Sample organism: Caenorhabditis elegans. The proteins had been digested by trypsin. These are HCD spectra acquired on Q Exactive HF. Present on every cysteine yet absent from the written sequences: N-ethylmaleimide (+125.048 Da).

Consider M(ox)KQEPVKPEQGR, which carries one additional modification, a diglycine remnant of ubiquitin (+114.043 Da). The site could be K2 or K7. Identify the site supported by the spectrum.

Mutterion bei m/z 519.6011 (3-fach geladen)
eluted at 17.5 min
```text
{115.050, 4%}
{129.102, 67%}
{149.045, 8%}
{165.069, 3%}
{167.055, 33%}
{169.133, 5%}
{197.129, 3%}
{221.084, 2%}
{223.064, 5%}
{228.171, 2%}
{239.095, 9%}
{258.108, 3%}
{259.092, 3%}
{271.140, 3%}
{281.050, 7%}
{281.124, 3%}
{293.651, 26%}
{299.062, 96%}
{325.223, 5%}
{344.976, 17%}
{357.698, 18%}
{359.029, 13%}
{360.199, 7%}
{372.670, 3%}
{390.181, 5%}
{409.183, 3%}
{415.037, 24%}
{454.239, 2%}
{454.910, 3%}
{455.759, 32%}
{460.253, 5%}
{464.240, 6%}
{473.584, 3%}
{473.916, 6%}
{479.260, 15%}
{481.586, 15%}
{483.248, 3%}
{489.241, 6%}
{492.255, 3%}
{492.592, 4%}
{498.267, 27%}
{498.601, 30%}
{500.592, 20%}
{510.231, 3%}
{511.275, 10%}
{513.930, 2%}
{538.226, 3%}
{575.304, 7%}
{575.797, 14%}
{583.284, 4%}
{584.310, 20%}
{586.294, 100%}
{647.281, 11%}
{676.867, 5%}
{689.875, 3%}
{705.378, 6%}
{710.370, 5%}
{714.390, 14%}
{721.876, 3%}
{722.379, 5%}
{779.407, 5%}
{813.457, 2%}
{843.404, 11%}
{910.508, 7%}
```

Supporting ion data: y6 2+ at 357.698, y8 2+ at 455.759 and y10 2+ at 584.310. Fit: K2, not K7. The site turns out to be K2: M(ox)K(gg)QEPVKPEQGR.

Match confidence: 0.99
Annotated peaks:
586.294: y5
455.759: y8 2+
498.601: prec-CH4SO 3+ M+1
498.267: prec-CH4SO 3+
293.651: y5 2+
584.310: y10 2+
357.698: y6 2+
575.797: y10-NH3 2+
714.390: y6
843.404: b6
647.281: b4
511.275: y9-H2O 2+
575.304: y10-H2O 2+
360.199: y3
910.508: y8
489.241: y4
705.378: y11 2+
325.223: PVK internal
779.407: b6-CH4SO
390.181: b2
583.284: b4-CH4SO
372.670: b5 2+
813.457: y7
454.239: b3-CH4SO